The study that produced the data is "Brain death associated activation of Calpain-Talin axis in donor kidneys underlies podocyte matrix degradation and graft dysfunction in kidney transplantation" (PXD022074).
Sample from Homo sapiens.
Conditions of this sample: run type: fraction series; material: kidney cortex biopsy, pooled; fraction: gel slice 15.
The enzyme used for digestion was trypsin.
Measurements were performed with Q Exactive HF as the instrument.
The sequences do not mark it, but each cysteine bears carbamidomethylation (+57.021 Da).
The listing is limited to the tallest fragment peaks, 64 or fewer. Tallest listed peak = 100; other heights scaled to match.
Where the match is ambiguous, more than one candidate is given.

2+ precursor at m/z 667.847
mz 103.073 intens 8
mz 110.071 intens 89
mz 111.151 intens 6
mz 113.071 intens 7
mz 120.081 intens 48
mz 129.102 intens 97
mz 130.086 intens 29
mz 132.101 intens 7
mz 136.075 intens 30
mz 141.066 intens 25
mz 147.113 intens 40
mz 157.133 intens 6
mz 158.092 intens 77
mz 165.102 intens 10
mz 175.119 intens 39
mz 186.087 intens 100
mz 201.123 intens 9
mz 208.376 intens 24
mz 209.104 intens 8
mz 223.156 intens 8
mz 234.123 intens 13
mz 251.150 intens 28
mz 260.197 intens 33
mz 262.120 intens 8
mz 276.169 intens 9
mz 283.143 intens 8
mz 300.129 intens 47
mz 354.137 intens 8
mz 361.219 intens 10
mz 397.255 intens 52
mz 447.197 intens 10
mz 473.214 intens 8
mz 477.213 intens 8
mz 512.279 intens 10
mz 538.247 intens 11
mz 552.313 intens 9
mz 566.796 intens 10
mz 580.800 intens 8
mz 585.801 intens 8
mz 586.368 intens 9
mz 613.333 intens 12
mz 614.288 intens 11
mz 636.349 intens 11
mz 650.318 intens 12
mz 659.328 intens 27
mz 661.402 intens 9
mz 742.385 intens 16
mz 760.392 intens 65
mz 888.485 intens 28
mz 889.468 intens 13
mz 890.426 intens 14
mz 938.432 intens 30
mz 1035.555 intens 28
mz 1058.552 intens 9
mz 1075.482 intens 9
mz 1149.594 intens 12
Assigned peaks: [(110.071, "imm(H)"), (120.081, "imm(F)"), (129.102, "y1-18"), (130.086, "y1-17"), (147.113, "y1"), (158.092, "a2"), (186.087, "b2"), (223.156, "int. HL-28"), (251.150, "int. HL"), (260.197, "y2"), (276.169, "int. FK"), (300.129, "b3"), (354.137, "int. TDH"), (397.255, "y3"), (447.197, "b4"), (512.279, "y4"), (538.247, "b9^2"), (566.796, "y9-17^2"), (613.333, "y5"), (659.328, "parent-17^2"), (742.385, "y6-18"), (760.392, "y6"), (888.485, "y7"), (938.432, "b8"), (1035.555, "y8"), (1075.482, "b9"), (1149.594, "y9")]
Best hit: NANFKFTDHLK
Posterior probability: 99%
Next best: n/a
PTMs: none
Formula: C61H91N17O17
Share of listed intensity explained: 73%
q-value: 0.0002
Protein match: Haptoglobin (HP, P00738)
Protein positions: 287-297
Residues whose order the peaks leave open: N1-A2